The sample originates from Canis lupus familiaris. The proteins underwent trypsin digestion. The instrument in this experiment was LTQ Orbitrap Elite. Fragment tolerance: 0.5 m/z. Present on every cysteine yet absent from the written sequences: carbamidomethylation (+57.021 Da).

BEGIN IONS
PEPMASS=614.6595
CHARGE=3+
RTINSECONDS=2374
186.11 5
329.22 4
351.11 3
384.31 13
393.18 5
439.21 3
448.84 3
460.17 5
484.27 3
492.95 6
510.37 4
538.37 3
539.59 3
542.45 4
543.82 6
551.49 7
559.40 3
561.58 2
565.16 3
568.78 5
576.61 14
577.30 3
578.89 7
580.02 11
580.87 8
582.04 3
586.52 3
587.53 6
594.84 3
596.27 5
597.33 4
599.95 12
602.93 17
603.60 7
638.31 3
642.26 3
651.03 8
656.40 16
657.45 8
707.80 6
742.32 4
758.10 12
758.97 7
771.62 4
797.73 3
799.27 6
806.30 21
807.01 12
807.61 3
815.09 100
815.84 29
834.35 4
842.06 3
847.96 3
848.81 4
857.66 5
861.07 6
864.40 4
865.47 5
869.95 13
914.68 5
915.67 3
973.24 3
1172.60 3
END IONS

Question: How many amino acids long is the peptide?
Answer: Residue count: 16.

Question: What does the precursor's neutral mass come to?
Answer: 1840.957 Da, from (m/z − 1.00728) × 3.

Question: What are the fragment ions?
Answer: y4+ 460.17 | y5+ +V 559.40 | y6+ +P 656.40 | y8+ +EE 914.68 | y10+ +EE 1172.60 | y11++ +K 651.03 | y13++ +TL 758.10 | y14++ +N 815.09 | y15+++ +V 576.61 | a2+ 186.11 | y14-H2O++ or y14-NH3++ 806.30 | y6+ isotope 657.45 | y8+ isotope 915.67

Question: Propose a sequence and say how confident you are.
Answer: NVNTLKEEEEPVKGQK
Chance of being right: 99%

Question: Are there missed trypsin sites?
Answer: 2; cleavage was missed after K6 and K13.

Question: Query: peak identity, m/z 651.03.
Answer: The identity of the m/z 651.03 peak is y11++: the last 11 residues (KEEEEPVKGQK), charge 2+.

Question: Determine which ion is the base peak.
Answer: m/z: 815.09 | Ion: y14++ | Description: the last 14 residues (NTLKEEEEPVKGQK), charge 2+

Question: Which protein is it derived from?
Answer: Multidrug resistance-associated protein 1 (ABCC2, A0A8C0T222), residues 934 to 949 (other genes whose proteins hold it: 1).